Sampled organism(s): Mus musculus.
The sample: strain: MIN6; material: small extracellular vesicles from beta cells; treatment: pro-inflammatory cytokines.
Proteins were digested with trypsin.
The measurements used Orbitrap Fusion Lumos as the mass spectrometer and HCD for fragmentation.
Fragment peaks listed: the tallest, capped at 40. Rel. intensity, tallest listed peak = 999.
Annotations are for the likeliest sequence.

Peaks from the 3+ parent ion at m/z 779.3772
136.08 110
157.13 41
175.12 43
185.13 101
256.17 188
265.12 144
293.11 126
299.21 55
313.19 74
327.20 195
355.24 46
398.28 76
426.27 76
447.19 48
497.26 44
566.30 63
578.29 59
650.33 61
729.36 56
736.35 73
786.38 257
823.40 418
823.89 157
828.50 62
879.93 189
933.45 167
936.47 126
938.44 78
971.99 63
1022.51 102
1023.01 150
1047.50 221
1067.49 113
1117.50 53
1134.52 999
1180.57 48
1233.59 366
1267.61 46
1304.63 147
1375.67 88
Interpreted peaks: y1+ at 175.12; y4+ at 497.26; y7+ at 823.40; y8+ at 938.44; y9+ at 1067.49; y10+ at 1180.57; y11+ at 1267.61; y13++ at 736.35; y16++ at 879.93; y17++ at 936.47; y18++ at 971.99; y19++ at 1022.51; b2+ at 293.11; b5+ at 578.29; b4-H2O+ at 447.19; a2+ at 265.12; imm Y at 136.08; y19++ M+1 at 1023.01
Rank 1: YETALLSSGFSLEDPQTHANR
Confidence in the match: 0.99
Modified residues: none; Molecular formula: C101H154N28O36; Calculated mass: 2335.1081 Da; Precursor mass error: +0.7 ppm; Intensity explained: 36%; Cleavages seen: 12 of 20; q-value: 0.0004; Protein match: Heat shock protein HSP 90-alpha (Hsp90aa1, P07901); Protein's organism: Mus musculus; Precursor neutral mass: 2335.110 Da; Order not fixed by the main ion series: Y1-E2, L6-S8, G9-F10, P15-T17, H18-N20